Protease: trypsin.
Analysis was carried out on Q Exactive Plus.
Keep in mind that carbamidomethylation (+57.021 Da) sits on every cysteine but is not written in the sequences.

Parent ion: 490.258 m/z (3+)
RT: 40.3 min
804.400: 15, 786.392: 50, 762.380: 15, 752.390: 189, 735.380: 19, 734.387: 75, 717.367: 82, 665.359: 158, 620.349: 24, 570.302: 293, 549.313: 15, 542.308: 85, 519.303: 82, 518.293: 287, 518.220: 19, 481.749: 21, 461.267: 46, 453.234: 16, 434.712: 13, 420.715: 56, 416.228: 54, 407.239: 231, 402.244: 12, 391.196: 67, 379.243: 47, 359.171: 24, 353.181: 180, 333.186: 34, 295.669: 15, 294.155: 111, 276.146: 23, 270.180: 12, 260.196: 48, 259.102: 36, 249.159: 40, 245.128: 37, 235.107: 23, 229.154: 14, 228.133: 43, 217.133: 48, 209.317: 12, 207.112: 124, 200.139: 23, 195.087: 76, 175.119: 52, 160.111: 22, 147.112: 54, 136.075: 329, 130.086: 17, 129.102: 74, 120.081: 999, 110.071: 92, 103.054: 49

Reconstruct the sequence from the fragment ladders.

The precursor at m/z 490.258, charge 3+, has a neutral mass of 1467.752 Da.

The y-ion series, read from the C-terminus, with a start of 19.018 (water plus a proton):
y1 147.112: +128.094 = K
y2 260.196: +113.084 = L/I
y4 461.267: +201.071 = a gap that may be N + S (this step gives no order)
y5 518.293: +57.026 = G
y6 665.359: +147.066 = F
y7 752.390: +87.031 = S
Spacing between the final y ion and MH+: 716.37 = unidentified residues

b series, N-terminal residue first, counted from a proton (1.007):
b2 195.087: +194.080 = a gap that may be G + H (this step gives no order)
b3 294.155: +99.068 = V
b4 407.239: +113.084 = L/I
b5 570.302: +163.063 = Y
b6 717.367: +147.065 = F
b7 804.400: +87.033 = S

Together the steps give [194.080 Da]VLYFSFG[201.071 Da]LK, with each open stretch written as its mass. L = Leu or Ile.

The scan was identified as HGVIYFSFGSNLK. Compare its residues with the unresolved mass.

194.080 = HG (calculated 194.080)
201.071 = SN (calculated 201.075)
Its calculated mass is 1467.751 Da, and the precursor gives 1467.752.

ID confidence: 99%
Identified fragments:
147.11: y1
260.20: y2
461.27: y4
518.29: y5
665.36: y6
333.19: y6(2+)
752.39: y7
195.09: b2
294.16: b3
407.24: b4
570.30: b5
717.37: b6
804.40: b7
129.10: y1-H2O
130.09: y1-NH3
734.39: y7-H2O
276.15: b3-H2O
786.39: b7-H2O
379.24: a4
542.31: a5
200.14: int. NL-CO
207.11: int. FS-CO
228.13: int. NL
235.11: int. FS
259.10: int. GSN
270.18: int. GVI
110.07: immonium H
120.08: immonium F
136.08: immonium Y